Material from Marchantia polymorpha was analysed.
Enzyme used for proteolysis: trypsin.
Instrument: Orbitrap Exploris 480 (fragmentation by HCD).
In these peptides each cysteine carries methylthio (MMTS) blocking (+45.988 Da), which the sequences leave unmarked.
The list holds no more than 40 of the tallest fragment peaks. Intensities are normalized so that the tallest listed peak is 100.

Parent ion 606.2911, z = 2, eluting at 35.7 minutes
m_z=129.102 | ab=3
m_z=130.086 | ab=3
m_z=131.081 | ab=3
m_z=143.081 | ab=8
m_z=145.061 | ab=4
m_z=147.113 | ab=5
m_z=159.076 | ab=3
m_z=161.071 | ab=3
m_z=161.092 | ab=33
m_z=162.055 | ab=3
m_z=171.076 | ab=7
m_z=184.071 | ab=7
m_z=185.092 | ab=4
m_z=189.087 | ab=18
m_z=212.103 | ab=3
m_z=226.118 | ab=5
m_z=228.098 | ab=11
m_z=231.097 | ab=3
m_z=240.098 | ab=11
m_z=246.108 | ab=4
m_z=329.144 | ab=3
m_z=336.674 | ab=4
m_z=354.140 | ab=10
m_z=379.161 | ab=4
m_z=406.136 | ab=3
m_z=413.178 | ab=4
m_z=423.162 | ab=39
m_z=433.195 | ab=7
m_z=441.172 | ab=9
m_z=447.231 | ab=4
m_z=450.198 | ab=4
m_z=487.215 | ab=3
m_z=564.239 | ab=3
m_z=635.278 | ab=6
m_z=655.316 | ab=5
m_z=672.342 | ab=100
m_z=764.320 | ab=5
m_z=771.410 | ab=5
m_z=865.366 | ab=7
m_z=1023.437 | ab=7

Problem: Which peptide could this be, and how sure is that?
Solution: [Gln->pyro-Glu]-QQNSVPQANSR
Conf.: 99%
Close rivals: none

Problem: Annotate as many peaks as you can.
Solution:
- y4, 447.231
- y6, 672.342
- y6^2+, 336.674
- y7, 771.410
- b2, 240.098
- b3, 354.140
- b4, 441.172
- y6-NH3, 655.316
- b4-H2O, 423.162
- a2, 212.103
- a4, 413.178
- internal PQ, 226.118

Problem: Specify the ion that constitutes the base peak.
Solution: The annotation at m/z 672.342 is y6, which stands for the last 6 residues (PQANSR), charge 1+.

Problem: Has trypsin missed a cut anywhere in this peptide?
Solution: No.

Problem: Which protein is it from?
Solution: Secretory carrier-associated membrane protein (AXG93_59s1310, A0A176W508), residues 104 to 114 (not unique: other genes encoding it, 2).